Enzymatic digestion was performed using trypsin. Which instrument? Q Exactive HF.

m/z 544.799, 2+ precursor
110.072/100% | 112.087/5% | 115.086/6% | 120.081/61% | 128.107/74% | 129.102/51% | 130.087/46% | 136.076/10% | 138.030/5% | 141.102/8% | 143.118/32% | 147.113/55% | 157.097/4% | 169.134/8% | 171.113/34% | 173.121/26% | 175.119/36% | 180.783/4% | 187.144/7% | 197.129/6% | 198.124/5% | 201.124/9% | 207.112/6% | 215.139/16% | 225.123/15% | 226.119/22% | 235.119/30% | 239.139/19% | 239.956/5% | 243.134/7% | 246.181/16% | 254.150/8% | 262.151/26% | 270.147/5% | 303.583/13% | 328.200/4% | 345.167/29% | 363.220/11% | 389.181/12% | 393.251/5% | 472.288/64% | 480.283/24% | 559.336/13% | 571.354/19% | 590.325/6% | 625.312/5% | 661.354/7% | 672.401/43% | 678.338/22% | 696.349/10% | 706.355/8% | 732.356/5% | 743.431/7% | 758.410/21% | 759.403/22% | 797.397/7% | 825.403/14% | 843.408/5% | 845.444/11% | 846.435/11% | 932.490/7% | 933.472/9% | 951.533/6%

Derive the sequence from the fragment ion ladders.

Precursor record: m/z 544.799 | charge 2+ | neutral mass 1087.583 Da.

y ions: C-terminus first, starting mass water plus a proton (19.018):
y1 147.113: +128.095 = K
y2 246.181: +99.068 = V
y3 393.251: +147.070 = F
y? 951.533: +558.282 = an unresolved gap
From the last y ion up to MH+: 137.06 = H

b fragments, read from the N-terminus, starting with one proton (1.007):
b2 235.119: +234.112 = tentatively A + Y, or F + S, or H + P, order unknown
b? 625.312: +390.193 = an unresolved gap
b? 696.349: +71.037 = A
b? 843.408: +147.059 = F
From the last b ion up to MH+ less water: 227.17 = tentatively K + V, order unknown

From b 235.119, y 951.533 and the neutral mass: 97.05 = P

Partial sequence: HP<390.193>AFVK.

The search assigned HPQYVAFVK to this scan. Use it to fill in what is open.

390.193 = QYV (calculated 390.190)
Its calculated mass is 1087.581 Da, and the precursor gives 1087.583.

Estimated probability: 0.99
Peak labels: Imm-H = 110.072 | Imm-F = 120.081 | y1-H2O+ = 129.102 | y1-NH3+ = 130.087 | Imm-Y = 136.076 | y1+ = 147.113 | b2+ = 235.119 | y2+ = 246.181 | b3-H2O+ = 345.167 | PQY internal = 389.181 | y3+ = 393.251 | b5+ = 625.312 | b6-H2O+ = 678.338 | b6+ = 696.349 | PQYVAF internal = 706.355 | b7-H2O+ = 825.403 | b7+ = 843.408 | y8+ = 951.533